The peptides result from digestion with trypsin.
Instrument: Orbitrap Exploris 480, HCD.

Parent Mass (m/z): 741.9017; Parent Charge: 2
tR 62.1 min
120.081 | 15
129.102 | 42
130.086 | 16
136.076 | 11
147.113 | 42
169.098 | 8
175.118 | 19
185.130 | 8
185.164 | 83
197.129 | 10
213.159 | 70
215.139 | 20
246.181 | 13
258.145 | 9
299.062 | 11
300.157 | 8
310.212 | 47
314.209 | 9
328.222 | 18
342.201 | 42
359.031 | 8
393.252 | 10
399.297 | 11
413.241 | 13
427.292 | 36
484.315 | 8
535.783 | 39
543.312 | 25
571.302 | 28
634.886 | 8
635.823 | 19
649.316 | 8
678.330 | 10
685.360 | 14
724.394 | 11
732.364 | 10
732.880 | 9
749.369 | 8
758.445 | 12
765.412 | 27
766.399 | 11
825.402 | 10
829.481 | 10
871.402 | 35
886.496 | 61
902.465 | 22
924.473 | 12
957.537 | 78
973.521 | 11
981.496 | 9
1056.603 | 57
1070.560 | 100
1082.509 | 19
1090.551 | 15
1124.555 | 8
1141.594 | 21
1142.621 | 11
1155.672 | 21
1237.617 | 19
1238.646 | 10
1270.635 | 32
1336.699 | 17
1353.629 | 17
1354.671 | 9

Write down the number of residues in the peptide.
Number of residues: 14.

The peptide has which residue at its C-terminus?
K = lysine.

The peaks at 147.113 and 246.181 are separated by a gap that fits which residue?
The peaks are 99.068 apart, matching valine (V) with residue mass 99.068.

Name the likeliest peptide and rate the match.
#1 LVEAPAHGSVEFVK (almost certain)

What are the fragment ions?
F immonium = 120.08, y1-H2O = 129.10, y1-NH3 = 130.09, y1 = 147.11, int AP = 169.10, a2 = 185.16, b2 = 213.16, y2 = 246.18, int VEA = 300.16, a3 = 314.21, b3 = 342.20, y3 = 393.25, b4 = 413.24, y10++ = 535.78, y11++ = 571.30, y12++ = 635.82, y13++ = 685.36, y7 = 765.41, y8 = 902.47, y10 = 1070.56, b11 = 1090.55, y11 = 1141.59, b12 = 1237.62, y12 = 1270.64
Probably co-isolated: ITIVVAGASKPAVEK/2 at m/z 741.95, with b2 = 215.14, b3 = 328.22, b4 = 427.29, y5 = 543.31, y8 = 829.48, y9 = 886.50, y10 = 957.54, y11 = 1056.60, y12 = 1155.67